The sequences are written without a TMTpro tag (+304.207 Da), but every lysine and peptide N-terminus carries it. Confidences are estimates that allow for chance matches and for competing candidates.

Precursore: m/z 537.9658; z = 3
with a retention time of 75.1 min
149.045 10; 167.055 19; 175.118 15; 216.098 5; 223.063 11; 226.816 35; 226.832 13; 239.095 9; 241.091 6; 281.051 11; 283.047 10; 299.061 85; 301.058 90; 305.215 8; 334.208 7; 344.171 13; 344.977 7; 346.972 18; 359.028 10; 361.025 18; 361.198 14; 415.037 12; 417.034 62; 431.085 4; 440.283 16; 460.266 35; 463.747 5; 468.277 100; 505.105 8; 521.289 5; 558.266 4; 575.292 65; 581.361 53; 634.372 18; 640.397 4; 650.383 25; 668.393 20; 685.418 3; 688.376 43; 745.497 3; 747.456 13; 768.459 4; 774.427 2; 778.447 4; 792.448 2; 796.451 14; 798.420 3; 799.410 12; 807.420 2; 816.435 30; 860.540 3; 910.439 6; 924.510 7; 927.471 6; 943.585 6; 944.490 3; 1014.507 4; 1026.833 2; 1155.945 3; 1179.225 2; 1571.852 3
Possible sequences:
- YLSQQIDVWR (prob. 99%)
Molecular formula: C68[13C]7H115N17[15N]2O20; Precursor mass error: +0.9 ppm; Matched intensity: 50%; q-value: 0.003; Precursor neutral mass: 1610.876 Da
Interpreted peaks:
y1 +R: 175.118
y2 +W: 361.198
y3 +V: 460.266
y4 +D: 575.292
y5 +I: 688.376
y6 +Q: 816.435
y7 +Q: 944.490
b1 +Y: 468.277
b2 +L: 581.361
b3 +S: 668.393
b4 +Q: 796.451
b5 +Q: 924.510
y2-NH3: 344.171
y4-NH3: 558.266
y6-H2O: 798.420
y6-NH3: 799.410
y7-NH3: 927.471
y7-H2O++: 463.747
y8-NH3: 1014.507
b3-H2O: 650.383
b4-H2O: 778.447
a1: 440.283
a3: 640.397
a4: 768.459
internal SQ: 216.098
cleaved tag: 305.215

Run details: Proteins were digested with trypsin. Instrument = Orbitrap Fusion Lumos.